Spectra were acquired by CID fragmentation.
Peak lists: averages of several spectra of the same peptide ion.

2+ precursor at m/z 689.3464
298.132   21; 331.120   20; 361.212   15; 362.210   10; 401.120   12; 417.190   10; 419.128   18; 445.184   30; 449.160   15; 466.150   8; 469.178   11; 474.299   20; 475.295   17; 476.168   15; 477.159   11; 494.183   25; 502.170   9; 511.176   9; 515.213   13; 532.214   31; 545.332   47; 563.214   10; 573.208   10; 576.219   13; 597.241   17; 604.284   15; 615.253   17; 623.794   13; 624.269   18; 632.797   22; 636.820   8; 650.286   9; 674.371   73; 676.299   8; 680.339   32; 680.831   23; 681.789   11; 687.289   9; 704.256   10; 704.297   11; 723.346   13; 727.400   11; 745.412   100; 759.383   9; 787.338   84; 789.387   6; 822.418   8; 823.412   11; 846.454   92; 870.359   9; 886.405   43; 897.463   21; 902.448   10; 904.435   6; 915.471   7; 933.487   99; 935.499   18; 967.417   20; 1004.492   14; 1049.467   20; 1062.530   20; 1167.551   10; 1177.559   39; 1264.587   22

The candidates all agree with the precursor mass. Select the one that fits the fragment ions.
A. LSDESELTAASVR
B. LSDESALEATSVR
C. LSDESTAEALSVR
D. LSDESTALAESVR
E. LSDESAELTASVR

C = LSDESTAEALSVR. Compare the matched b and y ions: 9 for A, 9 for B, 14 for C, 12 for D and 9 for E.

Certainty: 0.99
Peak assignments: 745.412 (y7) | 933.487 (y9) | 846.454 (y8) | 674.371 (y6) | 545.332 (y5) | 1177.559 (y11) | 680.339 (parent-H2O++) | 532.214 (b5) | 445.184 (b4) | 680.831 (parent-NH3++) | 1264.587 (y12) | 632.797 (y12++) | 298.132 (b3-H2O) | 474.299 (y4) | 1062.530 (y10) | 419.128 (int SDES) | 624.269 (y12-NH3++) | 615.253 (b6-H2O) | 361.212 (y3) | 623.794 (y12-H2O++) | 727.400 (y7-H2O) | 704.297 (b7) | 417.190 (a4) | 676.299 (a7) | 915.471 (y9-H2O)